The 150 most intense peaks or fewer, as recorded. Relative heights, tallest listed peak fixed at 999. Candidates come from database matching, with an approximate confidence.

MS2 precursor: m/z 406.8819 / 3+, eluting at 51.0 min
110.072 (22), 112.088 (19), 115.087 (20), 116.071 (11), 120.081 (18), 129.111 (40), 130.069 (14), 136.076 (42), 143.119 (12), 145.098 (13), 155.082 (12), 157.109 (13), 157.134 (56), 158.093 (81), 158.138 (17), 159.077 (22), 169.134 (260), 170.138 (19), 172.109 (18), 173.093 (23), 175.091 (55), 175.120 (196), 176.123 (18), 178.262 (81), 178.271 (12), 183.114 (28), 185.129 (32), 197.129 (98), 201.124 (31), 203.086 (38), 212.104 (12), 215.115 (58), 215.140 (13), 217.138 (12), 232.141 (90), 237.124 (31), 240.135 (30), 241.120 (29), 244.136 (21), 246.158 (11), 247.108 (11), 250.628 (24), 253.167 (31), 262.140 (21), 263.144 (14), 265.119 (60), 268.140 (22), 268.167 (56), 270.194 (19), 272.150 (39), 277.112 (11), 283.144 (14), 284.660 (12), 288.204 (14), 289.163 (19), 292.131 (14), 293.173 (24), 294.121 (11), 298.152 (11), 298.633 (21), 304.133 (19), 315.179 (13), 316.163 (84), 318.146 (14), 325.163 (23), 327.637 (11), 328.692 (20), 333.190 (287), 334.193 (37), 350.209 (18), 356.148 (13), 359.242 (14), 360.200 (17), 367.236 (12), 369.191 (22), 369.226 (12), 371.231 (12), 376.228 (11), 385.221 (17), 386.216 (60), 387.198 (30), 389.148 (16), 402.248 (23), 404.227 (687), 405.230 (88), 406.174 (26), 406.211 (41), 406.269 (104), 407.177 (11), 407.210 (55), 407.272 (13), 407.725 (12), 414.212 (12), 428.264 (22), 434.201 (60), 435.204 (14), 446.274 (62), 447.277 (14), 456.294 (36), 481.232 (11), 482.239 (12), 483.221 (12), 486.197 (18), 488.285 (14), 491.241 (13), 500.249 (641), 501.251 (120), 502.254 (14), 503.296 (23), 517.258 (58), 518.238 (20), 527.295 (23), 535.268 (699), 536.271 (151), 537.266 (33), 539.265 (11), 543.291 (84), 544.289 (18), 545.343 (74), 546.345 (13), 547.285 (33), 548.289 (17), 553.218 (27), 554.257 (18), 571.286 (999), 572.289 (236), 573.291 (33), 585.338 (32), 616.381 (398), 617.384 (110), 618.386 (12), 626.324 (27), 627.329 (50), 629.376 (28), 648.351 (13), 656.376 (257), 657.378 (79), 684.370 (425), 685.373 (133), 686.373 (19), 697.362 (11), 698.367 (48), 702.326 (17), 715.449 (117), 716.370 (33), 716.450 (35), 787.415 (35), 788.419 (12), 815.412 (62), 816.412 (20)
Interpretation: IRDDAIMATGR (confidence 99%)
Mods: none
Calculated monoisotopic mass: 1217.6187 Da
Explained intensity: 67%
Bonds covered: 9 of 10
Source protein: Malate dehydrogenase (Oxaloacetate-decarboxylating) protein (tme, Q2KD75)
Location: 310-320
Protein's organism: Rhizobium etli
Observed mass: 1217.624 Da
Peak identities: {"112.09": "Imm-R-NH3", "145.10": "AT-CO internal", "155.08": "AT-H2O internal", "157.11": "y_1-H2O", "157.13": "AI-CO internal", "158.09": "y_1-NH3", "158.14": "AI-CO internal iso1", "159.08": "TG internal", "173.09": "AT internal", "175.09": "MA-CO internal", "175.12": "y_1", "176.12": "y_1 iso1", "185.13": "AI internal", "203.09": "MA internal", "215.12": "y_2-NH3", "232.14": "y_2", "250.63": "b_4²⁺", "253.17": "b_2-NH3", "268.14": "y_5²⁺", "270.19": "b_2", "304.13": "MAT internal", "315.18": "y_3-H2O", "316.16": "y_3-NH3", "333.19": "y_3", "334.19": "y_3 iso1", "360.20": "y_7²⁺", "385.22": "b_3", "386.22": "y_4-H2O", "387.20": "y_4-NH3", "404.23": "y_4", "405.23": "y_4 iso1", "482.24": "b_4-H2O", "483.22": "b_4-NH3", "500.25": "b_4", "501.25": "b_4 iso1", "502.25": "b_4 iso2", "517.26": "y_5-H2O", "518.24": "y_5-NH3", "535.27": "y_5", "536.27": "y_5 iso1", "543.29": "a_5", "554.26": "b_5-NH3", "571.29": "b_5", "572.29": "b_5 iso1", "573.29": "b_5 iso2", "648.35": "y_6", "656.38": "a_6", "657.38": "a_6 iso1", "684.37": "b_6", "685.37": "b_6 iso1", "686.37": "b_6 iso2", "787.42": "a_7", "788.42": "a_7 iso1", "815.41": "b_7", "816.41": "b_7 iso1"}

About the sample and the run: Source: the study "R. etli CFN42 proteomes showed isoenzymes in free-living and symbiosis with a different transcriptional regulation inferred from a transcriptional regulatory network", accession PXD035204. Species sampled: Rhizobium etli CFN 42. Recorded for this sample: strain: CFN42; material: bacteroids from root nodules; setting: symbiosis with Phaseolus vulgaris; time: 18 days post-inoculation. Protein cleavage by trypsin. Fragmentation was carried out by HCD, with LTQ as the instrument.